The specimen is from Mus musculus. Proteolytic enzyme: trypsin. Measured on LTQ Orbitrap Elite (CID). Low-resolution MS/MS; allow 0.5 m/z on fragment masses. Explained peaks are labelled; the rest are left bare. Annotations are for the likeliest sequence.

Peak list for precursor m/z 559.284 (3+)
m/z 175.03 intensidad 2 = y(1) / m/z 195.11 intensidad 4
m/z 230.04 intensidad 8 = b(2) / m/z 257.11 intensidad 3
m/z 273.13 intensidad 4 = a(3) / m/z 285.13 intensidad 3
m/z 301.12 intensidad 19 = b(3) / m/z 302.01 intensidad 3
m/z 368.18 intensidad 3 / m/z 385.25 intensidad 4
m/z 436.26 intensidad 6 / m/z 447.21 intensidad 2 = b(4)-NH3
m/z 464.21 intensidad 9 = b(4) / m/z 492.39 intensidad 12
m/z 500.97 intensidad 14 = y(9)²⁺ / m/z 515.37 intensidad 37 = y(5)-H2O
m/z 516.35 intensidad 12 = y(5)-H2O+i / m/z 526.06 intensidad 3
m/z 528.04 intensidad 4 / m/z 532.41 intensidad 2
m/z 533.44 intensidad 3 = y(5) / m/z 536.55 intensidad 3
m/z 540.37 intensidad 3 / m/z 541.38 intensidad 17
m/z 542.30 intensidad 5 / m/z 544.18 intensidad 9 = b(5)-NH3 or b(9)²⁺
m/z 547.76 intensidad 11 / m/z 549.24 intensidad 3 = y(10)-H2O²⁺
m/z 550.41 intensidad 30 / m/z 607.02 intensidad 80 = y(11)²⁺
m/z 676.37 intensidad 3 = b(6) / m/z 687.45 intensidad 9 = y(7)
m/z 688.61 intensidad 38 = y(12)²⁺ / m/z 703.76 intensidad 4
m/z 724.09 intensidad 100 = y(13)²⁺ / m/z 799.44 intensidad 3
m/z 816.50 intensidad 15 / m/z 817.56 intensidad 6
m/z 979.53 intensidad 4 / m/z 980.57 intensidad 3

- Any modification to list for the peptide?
  Yes, carbamidomethylation on K8.

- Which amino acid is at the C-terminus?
  The residue is arginine (R).

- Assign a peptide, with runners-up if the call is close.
  1. TQAYPDQK(cam)PGTSGLR	0.85

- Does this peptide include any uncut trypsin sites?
  The peptide contains none.

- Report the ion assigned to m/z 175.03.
  Peak m/z 175.03 -> y(1): the last residue (R), charge 1+.

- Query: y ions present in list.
  y1, y5, y7, y9, y11, y12 and y13.

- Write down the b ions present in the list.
  b2, b3, b4 and b6.